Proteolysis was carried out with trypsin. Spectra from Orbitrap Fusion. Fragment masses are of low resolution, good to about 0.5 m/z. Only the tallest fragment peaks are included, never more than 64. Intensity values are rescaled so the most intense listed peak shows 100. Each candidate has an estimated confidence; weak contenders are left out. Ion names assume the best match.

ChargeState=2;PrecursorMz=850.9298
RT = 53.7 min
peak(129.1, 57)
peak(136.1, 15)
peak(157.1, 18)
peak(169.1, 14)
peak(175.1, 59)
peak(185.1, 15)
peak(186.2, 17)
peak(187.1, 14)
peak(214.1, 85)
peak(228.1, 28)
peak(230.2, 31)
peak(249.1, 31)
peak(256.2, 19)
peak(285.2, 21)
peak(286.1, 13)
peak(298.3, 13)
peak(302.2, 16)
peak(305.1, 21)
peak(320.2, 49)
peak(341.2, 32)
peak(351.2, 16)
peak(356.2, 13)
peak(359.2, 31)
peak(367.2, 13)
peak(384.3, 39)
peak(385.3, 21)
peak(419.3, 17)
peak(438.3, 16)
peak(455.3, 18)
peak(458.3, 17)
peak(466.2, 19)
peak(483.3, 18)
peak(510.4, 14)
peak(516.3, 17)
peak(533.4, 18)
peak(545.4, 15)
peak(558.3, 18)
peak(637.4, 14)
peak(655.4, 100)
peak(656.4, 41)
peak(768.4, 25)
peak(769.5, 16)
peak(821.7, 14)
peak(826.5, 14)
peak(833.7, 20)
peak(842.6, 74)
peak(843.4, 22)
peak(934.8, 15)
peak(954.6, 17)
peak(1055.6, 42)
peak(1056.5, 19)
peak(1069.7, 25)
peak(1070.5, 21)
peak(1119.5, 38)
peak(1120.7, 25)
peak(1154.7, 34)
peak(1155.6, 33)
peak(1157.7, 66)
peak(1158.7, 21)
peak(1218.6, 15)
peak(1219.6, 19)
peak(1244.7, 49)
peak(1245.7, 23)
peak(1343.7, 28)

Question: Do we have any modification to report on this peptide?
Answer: The answer is yes: oxidation on M2.

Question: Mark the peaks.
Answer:
y3 +SAK 305.1
y6 +PGV 558.3
y7 +P 655.4
y8 +L 768.4
y10 +GE 954.6
y11 +D 1069.7
b2 +TM[Oxidation] 249.1
b3 +A 320.2
b4 +V 419.3
b5 +N 533.4
y1-H2O 129.1
y7-H2O 637.4
b3-H2O 302.2
b5-NH3 516.3
y7 M+1 656.4
y8 M+1 769.5

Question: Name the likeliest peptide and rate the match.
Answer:
* TM[Oxidation]AVNVDGELPPGVSAK, confident

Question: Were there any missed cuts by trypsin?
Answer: No missed cleavages.